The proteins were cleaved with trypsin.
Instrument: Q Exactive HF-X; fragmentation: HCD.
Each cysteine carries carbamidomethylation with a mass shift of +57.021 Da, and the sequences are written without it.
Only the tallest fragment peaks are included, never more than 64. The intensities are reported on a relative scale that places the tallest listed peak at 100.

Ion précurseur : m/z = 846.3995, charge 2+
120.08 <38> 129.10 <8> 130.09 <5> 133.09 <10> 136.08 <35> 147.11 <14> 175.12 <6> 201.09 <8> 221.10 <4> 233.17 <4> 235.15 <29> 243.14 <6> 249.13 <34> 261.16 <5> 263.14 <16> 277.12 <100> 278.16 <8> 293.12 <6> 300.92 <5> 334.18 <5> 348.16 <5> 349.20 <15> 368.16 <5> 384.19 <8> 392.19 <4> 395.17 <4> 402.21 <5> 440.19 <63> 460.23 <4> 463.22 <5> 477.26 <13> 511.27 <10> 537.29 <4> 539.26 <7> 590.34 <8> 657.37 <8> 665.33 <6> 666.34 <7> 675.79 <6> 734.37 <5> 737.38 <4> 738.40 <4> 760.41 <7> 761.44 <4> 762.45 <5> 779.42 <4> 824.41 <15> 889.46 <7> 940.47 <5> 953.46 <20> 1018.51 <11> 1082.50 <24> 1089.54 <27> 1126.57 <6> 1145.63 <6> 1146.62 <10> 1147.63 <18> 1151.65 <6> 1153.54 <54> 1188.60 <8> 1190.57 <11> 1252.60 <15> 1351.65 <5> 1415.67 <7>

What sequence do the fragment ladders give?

The 2+ precursor ion, m/z 846.3995, has neutral mass 1690.784 Da.

y series, read from the C-terminus, starting from water plus a proton (19.018):
y1 147.11: +128.09 = K
y2 278.16: +131.05 = M
y3 349.20: +71.04 = A
y4 477.26: +128.06 = Q
y5 590.34: +113.08 = L/I
y6 737.38: +147.04 = M(+15.99)
y7 824.41: +87.03 = S
y8 953.46: +129.05 = E
y9 1082.50: +129.04 = E
y10 1153.54: +71.04 = A
y11 1252.60: +99.06 = V
y12 1415.67: +163.07 = Y
Delta mass, final y ion to intact peptide (MH+): 276.12 = maybe E + F; order not shown

We read the b series from the N-terminus, starting from a proton (1.007):
b2 277.12: +276.11 = maybe E + F; order not shown
b3 440.19: +163.07 = Y
b4 539.26: +99.07 = V

Result: [276.11 Da]YVAEESM(ox)LQAMK, incomplete where a mass is shown. Any L could be I.

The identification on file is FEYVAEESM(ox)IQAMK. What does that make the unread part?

- FE: calculated 276.111, observed 276.11
Calculated mass 1690.758 Da; observed 1690.784 Da.

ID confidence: very high
Fragment ions: 147.11 (y1), 278.16 (y2), 349.20 (y3), 477.26 (y4), 590.34 (y5), 737.38 (y6), 824.41 (y7), 953.46 (y8), 1082.50 (y9), 1153.54 (y10), 1252.60 (y11), 1415.67 (y12), 277.12 (b2), 440.19 (b3), 539.26 (b4), 129.10 (y1-H2O), 130.09 (y1-NH3), 460.23 (y4-NH3), 760.41 (y7-CH4SO), 889.46 (y8-CH4SO), 1018.51 (y9-CH4SO), 1089.54 (y10-CH4SO), 1188.60 (y11-CH4SO), 249.13 (a2), 201.09 (int(AE)), 235.15 (int(YV-CO)), 263.14 (int(YV)), 293.12 (int(EY)), 334.18 (int(YVA)), 392.19 (int(EYV)), 463.22 (int(EYVA)), 120.08 (Imm-F), 136.08 (Imm-Y)